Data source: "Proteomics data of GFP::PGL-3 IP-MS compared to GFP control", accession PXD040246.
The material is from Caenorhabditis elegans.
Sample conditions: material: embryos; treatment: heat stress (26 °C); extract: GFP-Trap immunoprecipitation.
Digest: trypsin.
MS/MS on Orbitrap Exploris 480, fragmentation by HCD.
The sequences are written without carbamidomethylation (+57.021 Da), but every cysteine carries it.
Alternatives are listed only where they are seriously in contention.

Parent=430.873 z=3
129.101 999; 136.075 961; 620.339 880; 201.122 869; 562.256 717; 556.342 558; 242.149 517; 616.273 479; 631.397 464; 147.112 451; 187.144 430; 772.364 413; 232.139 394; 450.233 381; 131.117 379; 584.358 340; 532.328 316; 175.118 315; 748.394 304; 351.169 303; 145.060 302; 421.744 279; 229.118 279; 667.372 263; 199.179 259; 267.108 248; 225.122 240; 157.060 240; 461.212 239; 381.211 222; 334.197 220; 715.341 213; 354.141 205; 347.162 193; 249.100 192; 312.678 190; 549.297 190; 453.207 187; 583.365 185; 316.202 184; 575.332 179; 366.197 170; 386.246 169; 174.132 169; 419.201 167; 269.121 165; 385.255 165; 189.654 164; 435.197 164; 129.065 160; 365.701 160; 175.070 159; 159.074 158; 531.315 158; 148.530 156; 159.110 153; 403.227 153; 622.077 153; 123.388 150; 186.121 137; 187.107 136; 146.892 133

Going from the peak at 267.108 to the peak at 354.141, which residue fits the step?
The distance between the peaks is 87.033, which fits the residue mass of serine (S), 87.032.

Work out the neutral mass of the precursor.
Multiplying (m/z − 1.00728) by 3 gives a neutral mass of 1289.597 Da.

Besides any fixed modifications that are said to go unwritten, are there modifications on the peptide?
No, none.

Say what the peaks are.
175.12: y1 +R; 232.14: y2 +G; 347.16: y3 +D; 461.21: y4 +N; 562.26: y5 +T; 267.11: b2 +EH; 354.14: b3 +S; 453.21: b4 +V; 616.27: b5 +Y; 249.10: b2-18; 435.20: b4-18; 136.08: imm(Y)

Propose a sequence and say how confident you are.
EHSVYLTNDGR (confidence 99%)

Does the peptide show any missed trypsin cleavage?
Missed sites: 0.

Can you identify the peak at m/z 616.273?
At m/z 616.273: b5, corresponding to the first 5 residues (EHSVY), charge 1+.

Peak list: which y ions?
y1, y2, y3, y4 and y5.